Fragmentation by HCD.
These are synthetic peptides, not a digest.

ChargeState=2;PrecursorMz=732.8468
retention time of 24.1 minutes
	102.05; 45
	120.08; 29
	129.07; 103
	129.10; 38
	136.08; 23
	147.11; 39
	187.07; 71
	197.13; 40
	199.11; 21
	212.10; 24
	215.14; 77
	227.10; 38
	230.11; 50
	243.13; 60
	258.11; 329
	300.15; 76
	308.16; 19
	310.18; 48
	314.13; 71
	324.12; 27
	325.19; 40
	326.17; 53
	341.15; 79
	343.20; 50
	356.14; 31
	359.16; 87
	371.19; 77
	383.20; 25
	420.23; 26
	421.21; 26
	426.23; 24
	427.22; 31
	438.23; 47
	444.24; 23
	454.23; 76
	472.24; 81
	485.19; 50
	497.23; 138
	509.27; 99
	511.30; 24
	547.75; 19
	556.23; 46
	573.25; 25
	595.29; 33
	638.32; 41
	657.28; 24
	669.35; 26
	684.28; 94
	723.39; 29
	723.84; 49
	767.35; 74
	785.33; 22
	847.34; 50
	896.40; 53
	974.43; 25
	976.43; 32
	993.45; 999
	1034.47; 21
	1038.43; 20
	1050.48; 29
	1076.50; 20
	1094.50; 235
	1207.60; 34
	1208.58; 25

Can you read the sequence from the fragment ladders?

The precursor ion at m/z 732.8468 carries charge 2+, so its neutral mass is 1463.679 Da.

y series | from C-terminus | start H2O + H+ (19.018):
y1 147.11: +128.09 = K
y2 310.18: +163.07 = Y
y3 438.23: +128.05 = Q
y4 509.27: +71.04 = A
y5 638.32: +129.05 = E
y6 767.35: +129.03 = E
y7 896.40: +129.05 = E
y8 993.45: +97.05 = P
y9 1094.50: +101.05 = T
Whole peptide (MH+) minus the last y ion: 370.19 = an open gap

b ladder as read from the N-terminus, with a proton (1.007) as the base:
b ion 129.07: +128.06 = tentatively Q, or A + G, order unknown
b ion 258.11: +129.04 = E
b ion 371.19: +113.08 = L/I
b ion 472.24: +101.05 = T

Partial sequence: [128.06]ELTPEEEAQYK. Any L could be I.

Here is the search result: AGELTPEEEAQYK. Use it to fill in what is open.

- AG: calculated 128.059, observed 128.06
The whole peptide comes to 1463.678 Da, against 1463.679 measured.

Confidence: very strong, 99%
Identified fragments: immonium E at 102.05 | b2 at 129.07 | y1-18 at 129.10 | immonium Y at 136.08 | y1 at 147.11 | internal GE at 187.07 | internal LT-18 at 197.13 | internal TP at 199.11 | internal LT at 215.14 | internal PE at 227.10 | a3 at 230.11 | internal EL at 243.13 | b3 at 258.11 | internal GEL at 300.15 | y2 at 310.18 | a4 at 343.20 | internal PEE at 356.14 | b4 at 371.19 | y3-18 at 420.23 | y3-17 at 421.21 | y3 at 438.23 | a5 at 444.24 | b5-18 at 454.23 | b5 at 472.24 | internal PEEE at 485.19 | y8(2+) at 497.23 | y4 at 509.27 | y9(2+) at 547.75 | internal PEEEA at 556.23 | y10-18(2+) at 595.29 | y5 at 638.32 | internal PEEEAQ at 684.28 | p-18(2+) at 723.84 | y6 at 767.35 | y7 at 896.40 | y8-17 at 976.43 | y8 at 993.45 | y9-18 at 1076.50 | y9 at 1094.50